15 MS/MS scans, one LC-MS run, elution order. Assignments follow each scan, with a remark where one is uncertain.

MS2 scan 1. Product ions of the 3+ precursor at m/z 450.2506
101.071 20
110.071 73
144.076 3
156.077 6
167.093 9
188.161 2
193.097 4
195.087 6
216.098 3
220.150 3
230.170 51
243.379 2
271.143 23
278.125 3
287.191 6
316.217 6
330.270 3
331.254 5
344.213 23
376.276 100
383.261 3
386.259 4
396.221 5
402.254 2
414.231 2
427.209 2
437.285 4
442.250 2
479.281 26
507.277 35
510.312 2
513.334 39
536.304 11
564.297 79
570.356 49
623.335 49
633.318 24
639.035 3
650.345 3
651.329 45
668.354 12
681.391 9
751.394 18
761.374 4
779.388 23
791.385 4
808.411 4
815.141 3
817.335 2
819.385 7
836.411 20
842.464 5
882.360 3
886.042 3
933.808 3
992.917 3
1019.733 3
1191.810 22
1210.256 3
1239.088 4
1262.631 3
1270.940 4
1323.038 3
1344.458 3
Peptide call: [TMT6plex]-GGYGSQGHK[TMT6plex]
Probability: 99%
Precursor error: -0.1 ppm
Measured neutral mass: 1347.730 Da
Ions assigned:
- Imm-Q, 101.071
- Imm-H, 110.071
- int(GH-CO), 167.093
- int(GH), 195.087
- int(SQ), 216.098
- cleaved tag, 230.170
- b1, 287.191
- a2, 316.217
- b2, 344.213
- y1, 376.276
- a3, 479.281
- b3, 507.277
- y2, 513.334
- a4, 536.304
- b4, 564.297
- y3, 570.356
- a5, 623.335
- b5-H2O, 633.318
- b5, 651.329
- y4-NH3, 681.391
- a6, 751.394
- b6-H2O, 761.374
- b6, 779.388
- a7, 808.411
- b7-NH3, 819.385
- b7, 836.411
- y6, 842.464

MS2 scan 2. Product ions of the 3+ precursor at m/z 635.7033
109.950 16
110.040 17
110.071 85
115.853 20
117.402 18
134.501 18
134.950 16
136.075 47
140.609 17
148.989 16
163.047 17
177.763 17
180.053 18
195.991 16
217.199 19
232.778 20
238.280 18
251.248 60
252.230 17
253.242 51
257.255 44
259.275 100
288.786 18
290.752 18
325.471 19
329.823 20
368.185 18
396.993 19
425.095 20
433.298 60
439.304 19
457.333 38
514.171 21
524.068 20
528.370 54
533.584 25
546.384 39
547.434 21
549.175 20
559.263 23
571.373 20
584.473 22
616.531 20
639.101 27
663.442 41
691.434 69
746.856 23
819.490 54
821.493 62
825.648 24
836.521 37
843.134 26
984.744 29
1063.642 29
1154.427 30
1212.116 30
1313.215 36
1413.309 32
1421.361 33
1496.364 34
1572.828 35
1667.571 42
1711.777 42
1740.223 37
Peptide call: K[TMT6plex]VAYQQHSSTLGK[TMT6plex]
Probability: 90%
Precursor error: -0.2 ppm
Measured neutral mass: 1904.088 Da
Ions assigned:
- Imm-H, 110.071
- Imm-Y, 136.075
- y2, 433.298
- b2, 457.333
- b3, 528.370
- y3, 546.384
- a4, 663.442
- b4, 691.434
- b5, 819.490
- y6, 821.493

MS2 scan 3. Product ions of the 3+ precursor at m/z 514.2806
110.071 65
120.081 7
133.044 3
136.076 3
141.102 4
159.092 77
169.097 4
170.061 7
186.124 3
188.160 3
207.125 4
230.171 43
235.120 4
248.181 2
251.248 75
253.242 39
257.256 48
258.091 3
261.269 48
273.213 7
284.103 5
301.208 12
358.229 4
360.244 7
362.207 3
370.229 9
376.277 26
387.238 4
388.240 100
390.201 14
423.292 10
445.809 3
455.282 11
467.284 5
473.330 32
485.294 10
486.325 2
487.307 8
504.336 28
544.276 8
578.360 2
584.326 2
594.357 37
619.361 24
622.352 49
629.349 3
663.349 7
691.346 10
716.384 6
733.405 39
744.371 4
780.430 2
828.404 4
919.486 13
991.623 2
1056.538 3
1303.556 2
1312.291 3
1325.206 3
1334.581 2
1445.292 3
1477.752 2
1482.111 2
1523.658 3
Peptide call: [TMT6plex]-ASPHWNDQK[TMT6plex]
Probability: 99%
Precursor error: +0.0 ppm
Measured neutral mass: 1539.820 Da
Ions assigned:
- Imm-H, 110.071
- Imm-W, 159.092
- int(PH-CO), 207.125
- cleaved tag, 230.171
- int(PH), 235.120
- a1, 273.213
- b1, 301.208
- a2, 360.244
- b2-H2O, 370.229
- y1, 376.277
- b2, 388.240
- b3-H2O, 467.284
- b3, 485.294
- y2-H2O, 486.325
- y2-NH3, 487.307
- y2, 504.336
- a4, 594.357
- y3, 619.361
- b4, 622.352
- y4-NH3, 716.384
- y4, 733.405
- y5, 919.486
- y6, 1056.538

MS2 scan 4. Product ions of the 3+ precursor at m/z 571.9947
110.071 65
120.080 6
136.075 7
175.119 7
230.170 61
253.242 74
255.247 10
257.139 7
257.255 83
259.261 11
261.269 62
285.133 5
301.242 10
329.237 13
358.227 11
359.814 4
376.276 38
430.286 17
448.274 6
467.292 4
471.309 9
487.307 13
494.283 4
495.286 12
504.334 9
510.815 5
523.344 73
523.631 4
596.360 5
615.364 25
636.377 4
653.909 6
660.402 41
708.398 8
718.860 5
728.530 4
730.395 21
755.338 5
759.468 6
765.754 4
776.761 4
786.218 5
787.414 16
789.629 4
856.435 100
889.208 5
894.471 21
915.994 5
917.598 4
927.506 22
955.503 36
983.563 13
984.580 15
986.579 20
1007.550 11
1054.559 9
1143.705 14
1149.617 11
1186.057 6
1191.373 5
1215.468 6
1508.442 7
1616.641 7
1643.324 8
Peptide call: [TMT6plex]-VTGQDGS[Dehydrated]VVHFK[TMT6plex]
Probability: 90%
Precursor error: +0.4 ppm
Measured neutral mass: 1712.962 Da
Ions assigned:
- Imm-H, 110.071
- Imm-F, 120.080
- cleaved tag, 230.170
- int(HF-CO), 257.139
- int(HF), 285.133
- a1, 301.242
- b1, 329.237
- y1, 376.276
- b2, 430.286
- b3, 487.307
- y2, 523.344
- b4, 615.364
- y3, 660.402
- b5, 730.395
- y4, 759.468
- b6, 787.414
- b7, 856.435
- a8, 927.506
- b8, 955.503
- y7, 984.580

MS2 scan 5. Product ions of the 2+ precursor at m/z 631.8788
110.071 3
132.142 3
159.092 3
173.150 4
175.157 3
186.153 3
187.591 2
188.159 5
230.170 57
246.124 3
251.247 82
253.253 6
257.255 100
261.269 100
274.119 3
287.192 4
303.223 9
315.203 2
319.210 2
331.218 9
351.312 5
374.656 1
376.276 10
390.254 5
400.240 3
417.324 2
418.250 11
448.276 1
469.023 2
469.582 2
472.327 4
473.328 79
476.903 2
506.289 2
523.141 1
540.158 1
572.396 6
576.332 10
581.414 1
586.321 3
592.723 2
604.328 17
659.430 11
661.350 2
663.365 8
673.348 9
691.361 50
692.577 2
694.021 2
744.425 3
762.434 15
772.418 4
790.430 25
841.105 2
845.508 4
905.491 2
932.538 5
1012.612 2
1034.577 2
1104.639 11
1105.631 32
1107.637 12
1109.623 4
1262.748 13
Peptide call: [TMT6plex]-TSWSVPK[TMT6plex]
Probability: 99%
Precursor error: -0.5 ppm
Measured neutral mass: 1261.743 Da
Ions assigned:
- Imm-W, 159.092
- cleaved tag, 230.170
- a1, 303.223
- b1, 331.218
- y1, 376.276
- a2, 390.254
- b2-H2O, 400.240
- b2, 418.250
- y2, 473.328
- y3, 572.396
- a3, 576.332
- b3-H2O, 586.321
- b3, 604.328
- y4, 659.430
- a4, 663.365
- b4-H2O, 673.348
- b4, 691.361
- a5, 762.434
- b5-H2O, 772.418
- b5, 790.430
- y5, 845.508
- y6, 932.538
- precursor, 1262.748

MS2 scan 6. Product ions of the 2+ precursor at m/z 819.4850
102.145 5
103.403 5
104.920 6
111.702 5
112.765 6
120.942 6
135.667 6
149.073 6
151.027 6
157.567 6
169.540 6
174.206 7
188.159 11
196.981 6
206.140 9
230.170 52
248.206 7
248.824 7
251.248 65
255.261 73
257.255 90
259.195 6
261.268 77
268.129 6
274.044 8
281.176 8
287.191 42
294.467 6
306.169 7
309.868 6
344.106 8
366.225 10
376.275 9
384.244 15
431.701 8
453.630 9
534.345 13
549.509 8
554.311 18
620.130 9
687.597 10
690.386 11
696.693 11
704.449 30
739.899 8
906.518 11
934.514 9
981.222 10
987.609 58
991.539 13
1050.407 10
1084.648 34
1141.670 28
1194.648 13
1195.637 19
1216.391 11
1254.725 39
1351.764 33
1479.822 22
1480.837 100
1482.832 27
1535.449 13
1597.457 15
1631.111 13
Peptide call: [TMT6plex]-GPP[Oxidation]GPP[Oxidation]GIGLTGK[TMT6plex]
Probability: 75%
Measured neutral mass: 1636.955 Da
Ions assigned:
- cleaved tag, 230.170
- a1, 259.195
- int(PP[Oxidation]G), 268.129
- b1, 287.191
- y1, 376.275
- b2, 384.244
- y3, 534.345
- b4, 554.311
- y5, 704.449
- a8, 906.518
- b8, 934.514
- y8, 987.609
- b9, 991.539
- y9, 1084.648
- y10, 1141.670
- y11, 1254.725
- y12, 1351.764

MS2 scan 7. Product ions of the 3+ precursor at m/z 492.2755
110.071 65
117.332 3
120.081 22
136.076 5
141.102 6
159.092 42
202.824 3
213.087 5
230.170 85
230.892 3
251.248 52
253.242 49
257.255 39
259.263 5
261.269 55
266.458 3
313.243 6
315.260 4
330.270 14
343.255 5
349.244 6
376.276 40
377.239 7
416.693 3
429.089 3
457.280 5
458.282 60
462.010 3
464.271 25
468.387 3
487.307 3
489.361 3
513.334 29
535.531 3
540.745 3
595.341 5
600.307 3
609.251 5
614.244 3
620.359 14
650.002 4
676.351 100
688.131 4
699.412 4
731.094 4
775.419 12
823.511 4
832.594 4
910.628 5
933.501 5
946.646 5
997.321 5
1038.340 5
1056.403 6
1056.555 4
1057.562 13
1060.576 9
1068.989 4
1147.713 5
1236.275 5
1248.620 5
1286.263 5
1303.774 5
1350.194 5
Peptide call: [TMT6plex]-FSPDVWHK[TMT6plex] picked at isotope +1
Probability: 90%
Measured neutral mass: 1473.805 Da (M+1 peak)
Ions assigned:
- Imm-H, 110.071
- Imm-F, 120.081
- Imm-W, 159.092
- cleaved tag, 230.170
- a1, 349.244
- y1, 376.276
- b1, 377.239
- b2, 464.271
- y2, 513.334
- b4, 676.351
- y3, 699.412
- b5, 775.419

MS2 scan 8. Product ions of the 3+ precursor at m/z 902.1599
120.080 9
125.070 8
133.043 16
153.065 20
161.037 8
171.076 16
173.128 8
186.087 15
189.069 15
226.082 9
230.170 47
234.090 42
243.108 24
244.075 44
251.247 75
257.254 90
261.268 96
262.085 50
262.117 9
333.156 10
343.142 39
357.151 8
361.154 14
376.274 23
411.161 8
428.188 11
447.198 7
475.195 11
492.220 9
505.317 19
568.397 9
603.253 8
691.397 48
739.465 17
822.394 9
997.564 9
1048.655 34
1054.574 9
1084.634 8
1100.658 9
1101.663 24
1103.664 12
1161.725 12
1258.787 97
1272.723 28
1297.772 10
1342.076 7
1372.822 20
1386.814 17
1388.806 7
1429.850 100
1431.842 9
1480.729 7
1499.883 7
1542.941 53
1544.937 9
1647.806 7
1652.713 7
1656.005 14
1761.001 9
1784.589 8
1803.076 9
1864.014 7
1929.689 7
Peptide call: C[Carbamidomethyl]TVNQNANFLIGNPLK[TMT6plex]WEK[TMT6plex]
Probability: 99%
Precursor error: +0.2 ppm
Measured neutral mass: 2703.458 Da
Ions assigned:
- Imm-F, 120.080
- a1, 133.043
- int(NA), 186.087
- cleaved tag, 230.170
- a2, 234.090
- int(NQ), 243.108
- b2-H2O, 244.075
- b2, 262.085
- int(NF), 262.117
- a3, 333.156
- b3-H2O, 343.142
- int(NQN), 357.151
- b3, 361.154
- y1, 376.274
- int(NQNA), 428.188
- a4, 447.198
- b4, 475.195
- y2, 505.317
- int(PLK[TMT6plex]), 568.397
- b5, 603.253
- y3, 691.397
- y4, 1048.655
- y5, 1161.725
- y6, 1258.787
- y18++, 1272.723
- y7, 1372.822
- y8, 1429.850
- y9, 1542.941
- y10, 1656.005
- y11, 1803.076

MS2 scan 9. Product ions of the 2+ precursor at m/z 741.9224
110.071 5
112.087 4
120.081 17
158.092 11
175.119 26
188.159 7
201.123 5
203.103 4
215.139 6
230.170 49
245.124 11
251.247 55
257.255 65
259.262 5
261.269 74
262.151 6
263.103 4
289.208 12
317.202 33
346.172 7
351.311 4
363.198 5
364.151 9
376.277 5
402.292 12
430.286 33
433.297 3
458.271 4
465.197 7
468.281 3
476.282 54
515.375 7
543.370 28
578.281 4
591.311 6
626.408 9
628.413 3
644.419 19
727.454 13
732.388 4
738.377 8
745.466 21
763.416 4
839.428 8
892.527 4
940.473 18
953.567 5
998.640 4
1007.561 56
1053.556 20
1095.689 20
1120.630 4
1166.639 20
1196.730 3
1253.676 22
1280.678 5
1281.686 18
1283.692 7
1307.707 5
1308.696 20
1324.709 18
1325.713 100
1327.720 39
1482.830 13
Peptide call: [TMT6plex]-SLLTTFDLTSR
Probability: 99%
Precursor error: +0.7 ppm
Measured neutral mass: 1481.830 Da
Ions assigned:
- Imm-R-NH3, 112.087
- Imm-F, 120.081
- y1-NH3, 158.092
- y1, 175.119
- int(TT), 203.103
- int(LT), 215.139
- cleaved tag, 230.170
- y2-NH3, 245.124
- y2, 262.151
- int(FD), 263.103
- a1, 289.208
- b1, 317.202
- y3-NH3, 346.172
- y3, 363.198
- int(TFD), 364.151
- a2, 402.292
- b2, 430.286
- y4-H2O, 458.271
- int(TTFD), 465.197
- y4, 476.282
- a3, 515.375
- b3, 543.370
- y5, 591.311
- b4-H2O, 626.408
- b4, 644.419
- b5-H2O, 727.454
- y6, 738.377
- b5, 745.466
- y7, 839.428
- b6, 892.527
- y8, 940.473
- b7, 1007.561
- y9, 1053.556
- y10, 1166.639
- precursor, 1482.830

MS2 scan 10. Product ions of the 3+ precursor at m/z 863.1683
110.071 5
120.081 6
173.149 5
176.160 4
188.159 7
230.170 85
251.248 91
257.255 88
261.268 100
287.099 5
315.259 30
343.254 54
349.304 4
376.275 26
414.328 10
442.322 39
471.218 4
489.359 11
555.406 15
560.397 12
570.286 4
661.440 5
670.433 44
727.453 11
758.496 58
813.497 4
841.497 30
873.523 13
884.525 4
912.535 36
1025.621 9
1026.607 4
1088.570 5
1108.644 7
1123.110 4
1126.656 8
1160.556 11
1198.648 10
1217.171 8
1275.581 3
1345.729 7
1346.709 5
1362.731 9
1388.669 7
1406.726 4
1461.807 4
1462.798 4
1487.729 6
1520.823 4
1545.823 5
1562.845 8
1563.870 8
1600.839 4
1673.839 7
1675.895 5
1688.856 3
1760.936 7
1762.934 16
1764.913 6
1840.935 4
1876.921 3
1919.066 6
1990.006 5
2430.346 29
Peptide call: [TMT6plex]-LVIN[Deamidated]GNAITVFGERDPTAIK[TMT6plex]
Probability: 99%
Precursor error: +1.7 ppm
Measured neutral mass: 2586.483 Da
Ions assigned:
- Imm-F, 120.081
- cleaved tag, 230.170
- int(N[Deamidated]GN), 287.099
- a1, 315.259
- b1, 343.254
- y1, 376.275
- a2, 414.328
- b2, 442.322
- y2, 489.359
- b3, 555.406
- y3, 560.397
- y4, 661.440
- b4, 670.433
- b5, 727.453
- y5, 758.496
- a6, 813.497
- b6, 841.497
- y6, 873.523
- b7, 912.535
- b8, 1025.621
- b9, 1126.656
- y10-NH3, 1345.729

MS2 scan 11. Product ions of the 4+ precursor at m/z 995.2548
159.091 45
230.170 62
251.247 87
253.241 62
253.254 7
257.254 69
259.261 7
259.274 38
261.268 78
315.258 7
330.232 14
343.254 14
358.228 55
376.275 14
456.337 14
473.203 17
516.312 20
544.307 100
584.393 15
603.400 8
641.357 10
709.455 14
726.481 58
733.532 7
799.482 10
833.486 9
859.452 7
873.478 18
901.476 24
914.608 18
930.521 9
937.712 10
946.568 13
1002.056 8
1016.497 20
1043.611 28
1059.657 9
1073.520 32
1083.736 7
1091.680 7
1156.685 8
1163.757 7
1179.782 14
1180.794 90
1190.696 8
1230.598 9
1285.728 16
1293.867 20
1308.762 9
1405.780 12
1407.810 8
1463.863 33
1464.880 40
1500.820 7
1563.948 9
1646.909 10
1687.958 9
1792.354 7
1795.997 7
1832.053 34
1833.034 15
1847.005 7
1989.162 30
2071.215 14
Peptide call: [TMT6plex]-QWPPYN[Deamidated]GWGSEEDSLC[Carbamidomethyl]SC[Carbamidomethyl]MGLLPK[TMT6plex]PPK[TMT6plex]R
Probability: 90%
Precursor error: +0.5 ppm
Measured neutral mass: 3976.990 Da
Ions assigned:
- Imm-W, 159.091
- cleaved tag, 230.170
- a1, 330.232
- b1, 358.228
- int(PPYN[Deamidated]), 473.203
- a2, 516.312
- b2, 544.307
- b3, 641.357
- y4-NH3, 709.455
- y4, 726.481
- a5, 873.478
- b5, 901.476
- b6, 1016.497
- b7, 1073.520
- y5, 1083.736
- y6-NH3, 1163.757
- y6, 1180.794
- y7, 1293.867

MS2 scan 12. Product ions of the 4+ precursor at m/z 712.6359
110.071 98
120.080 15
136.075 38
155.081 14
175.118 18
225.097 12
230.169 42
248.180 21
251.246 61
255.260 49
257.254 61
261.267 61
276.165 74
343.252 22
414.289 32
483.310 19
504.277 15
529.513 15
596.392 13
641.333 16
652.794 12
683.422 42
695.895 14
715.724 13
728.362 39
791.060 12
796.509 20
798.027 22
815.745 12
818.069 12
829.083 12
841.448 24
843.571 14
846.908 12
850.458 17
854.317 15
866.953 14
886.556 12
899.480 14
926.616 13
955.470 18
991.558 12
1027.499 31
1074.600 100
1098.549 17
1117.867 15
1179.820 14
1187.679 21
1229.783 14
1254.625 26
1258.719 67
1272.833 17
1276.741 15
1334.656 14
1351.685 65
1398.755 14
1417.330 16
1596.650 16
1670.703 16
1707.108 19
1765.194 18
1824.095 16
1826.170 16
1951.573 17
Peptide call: [TMT6plex]-IAS[Dehydrated]LSLYDIAHTPGVAADLSHIDTR
Probability: 85%
Precursor error: +0.5 ppm
Measured neutral mass: 2846.514 Da
Ions assigned:
- Imm-H, 110.071
- Imm-Y, 136.075
- int(PG), 155.081
- y1, 175.118
- int(SH), 225.097
- cleaved tag, 230.169
- y2, 276.165
- b1, 343.252
- b2, 414.289
- b3, 483.310
- y4, 504.277
- b4, 596.392
- y5, 641.333
- b5, 683.422
- y6, 728.362
- b6, 796.509
- y7, 841.448
- y9, 1027.499
- b8, 1074.600
- y10, 1098.549
- b9, 1187.679
- y12, 1254.625
- b10, 1258.719
- y13-NH3, 1334.656
- y13, 1351.685

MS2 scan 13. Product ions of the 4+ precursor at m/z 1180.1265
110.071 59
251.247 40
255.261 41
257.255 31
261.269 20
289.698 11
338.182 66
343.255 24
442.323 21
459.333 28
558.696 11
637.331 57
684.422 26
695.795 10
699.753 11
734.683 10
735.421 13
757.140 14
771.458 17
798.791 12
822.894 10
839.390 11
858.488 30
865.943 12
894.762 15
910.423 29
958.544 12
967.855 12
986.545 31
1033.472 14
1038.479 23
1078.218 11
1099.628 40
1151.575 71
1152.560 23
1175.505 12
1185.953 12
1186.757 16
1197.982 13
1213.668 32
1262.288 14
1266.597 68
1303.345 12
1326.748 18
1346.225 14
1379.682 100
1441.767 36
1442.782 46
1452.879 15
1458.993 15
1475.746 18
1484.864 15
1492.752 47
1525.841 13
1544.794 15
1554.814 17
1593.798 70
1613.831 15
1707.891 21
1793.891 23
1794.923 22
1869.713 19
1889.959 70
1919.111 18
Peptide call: [TMT6plex]-IVGGQSSQLNLN[Deamidated]GNK[TMT6plex]YQGATVTHPSLTILDLQASDIADYR
Probability: 70%
Also possible: [TMT6plex]-IVGGQSSQLNLNGN[Deamidated]K[TMT6plex]YQGATVTHPSLTILDLQASDIADYR 15%
Measured neutral mass: 4716.477 Da
Ions assigned for the first candidate:
- Imm-H, 110.071
- y2, 338.182
- b1, 343.255
- b2, 442.323
- y5, 637.331
- b5, 684.422
- b6, 771.458
- y7, 839.390
- b7, 858.488
- y8, 910.423
- a8, 958.544
- b8, 986.545
- y9, 1038.479
- b9, 1099.628
- y10, 1151.575
- b10, 1213.668
- y11, 1266.597
- b11, 1326.748
- y12, 1379.682
- b12, 1441.767
- b12 iso1, 1442.782
- y13-NH3, 1475.746
- y13, 1492.752
- y26-NH3++, 1544.794
- y14, 1593.798

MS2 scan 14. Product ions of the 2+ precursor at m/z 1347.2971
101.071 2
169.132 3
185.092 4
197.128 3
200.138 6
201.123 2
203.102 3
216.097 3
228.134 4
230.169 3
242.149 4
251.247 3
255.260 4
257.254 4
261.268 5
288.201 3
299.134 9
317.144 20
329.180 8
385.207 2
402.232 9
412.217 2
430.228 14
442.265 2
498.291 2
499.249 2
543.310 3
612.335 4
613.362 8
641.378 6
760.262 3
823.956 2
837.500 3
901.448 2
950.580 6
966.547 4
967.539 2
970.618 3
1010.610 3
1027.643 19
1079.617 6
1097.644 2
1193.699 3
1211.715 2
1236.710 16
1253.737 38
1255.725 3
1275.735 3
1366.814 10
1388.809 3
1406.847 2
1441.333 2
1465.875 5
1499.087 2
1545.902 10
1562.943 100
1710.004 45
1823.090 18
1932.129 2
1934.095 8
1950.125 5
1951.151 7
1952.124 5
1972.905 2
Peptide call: TTNIISIQLFPVIPEGK[TMT6plex]PVELR
Probability: 99%
Precursor error: +2.5 ppm
Measured neutral mass: 2692.580 Da
Ions assigned:
- Imm-Q, 101.071
- int(PV-CO), 169.132
- b2-H2O, 185.092
- int(PV), 197.128
- int(NI-CO), 200.138
- int(IS), 201.123
- b2, 203.102
- int(TN), 216.097
- int(NI), 228.134
- cleaved tag, 230.169
- int(IQ), 242.149
- y2, 288.201
- b3-H2O, 299.134
- b3, 317.144
- int(TNI), 329.180
- a4, 402.232
- b4-H2O, 412.217
- b4, 430.228
- int(TNII), 442.265
- b5, 543.310
- b6-H2O, 612.335
- y5, 613.362
- int(PEGK[TMT6plex]), 641.378
- int(PEGK[TMT6plex]PV), 837.500
- b9-H2O, 966.547
- b9-NH3, 967.539
- y6, 970.618
- y7-NH3, 1010.610
- y7, 1027.643
- y9-NH3, 1236.710
- y9, 1253.737
- y10, 1366.814
- y11, 1465.875
- y12-NH3, 1545.902
- y12, 1562.943
- y13, 1710.004
- y14, 1823.090
- y15, 1951.151

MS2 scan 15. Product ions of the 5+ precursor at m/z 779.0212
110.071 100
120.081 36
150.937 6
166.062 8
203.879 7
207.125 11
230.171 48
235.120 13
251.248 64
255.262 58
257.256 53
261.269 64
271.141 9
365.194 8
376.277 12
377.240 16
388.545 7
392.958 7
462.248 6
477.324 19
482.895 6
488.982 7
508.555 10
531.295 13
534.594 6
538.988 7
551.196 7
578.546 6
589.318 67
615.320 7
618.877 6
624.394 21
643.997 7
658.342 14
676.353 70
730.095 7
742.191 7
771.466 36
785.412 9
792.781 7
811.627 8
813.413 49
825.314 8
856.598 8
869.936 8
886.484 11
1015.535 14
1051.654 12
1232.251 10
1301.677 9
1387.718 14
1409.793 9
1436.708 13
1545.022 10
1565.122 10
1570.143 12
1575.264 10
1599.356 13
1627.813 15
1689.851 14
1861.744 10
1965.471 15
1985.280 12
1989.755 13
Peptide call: [TMT6plex]-FPDSHQLFVGNLPHNITEK[TMT6plex]ELEDFFTK[TMT6plex] picked at isotope +1
Probability: 85%
Measured neutral mass: 3890.070 Da (M+1 peak)
Ions assigned:
- Imm-H, 110.071
- Imm-F, 120.081
- int(PH-CO), 207.125
- cleaved tag, 230.171
- int(PH), 235.120
- int(VGN), 271.141
- int(HNI), 365.194
- y1, 376.277
- b1, 377.240
- int(NLPH), 462.248
- y2, 477.324
- b3, 589.318
- y3, 624.394
- b4-H2O, 658.342
- b4, 676.353
- y4, 771.466
- a5, 785.412
- b5, 813.413
- y5, 886.484
- y6, 1015.535
- y23-NH3++, 1599.356

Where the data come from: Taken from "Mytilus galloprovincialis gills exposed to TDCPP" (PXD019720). The biological material was derived from Mytilus galloprovincialis. Digestion: trypsin. Spectra were acquired on LTQ Orbitrap Elite.